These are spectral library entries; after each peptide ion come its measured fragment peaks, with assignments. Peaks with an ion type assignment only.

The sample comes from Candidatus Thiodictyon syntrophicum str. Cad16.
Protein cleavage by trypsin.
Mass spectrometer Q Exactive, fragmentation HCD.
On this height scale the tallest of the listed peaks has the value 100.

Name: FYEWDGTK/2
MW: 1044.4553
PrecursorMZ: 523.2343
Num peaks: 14
120.081 100 immonium F
129.102 5 y1-H2O
130.086 3 y1-NH3
136.076 80 immonium Y
147.113 8 y1
248.160 4 y2
283.144 68 a2
305.182 40 y3
311.139 7 b2
420.209 18 y4
606.287 23 y5
717.320 27 y6-H2O
735.330 61 y6
898.398 29 y7
Confidence: 99%

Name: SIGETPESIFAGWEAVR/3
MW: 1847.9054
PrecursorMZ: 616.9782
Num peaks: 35
120.081 87 immonium F
158.092 2 y1-NH3
159.092 22 immonium W
173.128 64 a2
175.119 28 y1
187.071 6 int(GE)
191.118 12 int(FA-CO)
199.108 4 int(TP)
201.123 20 b2
216.113 4 int(GW-CO)
219.112 5 int(FA)
227.102 15 int(PE)
231.099 3 int(ET)
233.164 22 int(IF-CO)
244.108 5 int(GW)
257.160 3 y2-NH3
261.160 3 int(IF)
270.108 3 int(GET-H2O)
274.187 3 y2
288.118 7 int(GET)
296.123 11 int(PES-H2O)
314.134 7 int(PES)
322.163 4 y5-NH3++
345.223 24 y3
444.188 3 int(AGWE)
470.223 4 b5-H2O
474.267 33 y4
488.236 6 b5
660.346 16 y5
696.321 5 b7-H2O
717.368 100 y6
788.405 69 y7
801.368 4 b8
935.473 51 y8
1135.590 5 y10
Confidence: 99%

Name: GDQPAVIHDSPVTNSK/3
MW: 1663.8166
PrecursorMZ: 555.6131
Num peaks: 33
129.102 5 y1-H2O
141.102 5 int(PA-CO)
145.061 11 a2
147.113 5 y1
169.097 51 int(PA)
173.056 39 b2
234.145 21 y2
244.093 5 int(DQ)
251.151 5 int(IH)
253.094 7 int(HD)
268.165 73 int(PAV)
283.104 7 b3-H2O
301.114 11 b3
323.183 9 y6++
331.160 7 y3-NH3
381.248 13 int(PAVI)
449.235 23 y4
492.741 53 y9++
499.251 7 int(PVTNS)
518.309 8 int(PAVIH)
531.272 6 y5-NH3
549.284 8 y10++
633.336 9 int(PAVIHD)
634.337 35 y12++
645.357 28 y6
682.862 100 y13++
732.384 27 y7
737.890 9 y14-H2O++
738.383 13 y14-NH3++
801.391 8 b8-NH3
847.420 44 y8
984.473 59 y9
1097.556 9 y10
Confidence: 99%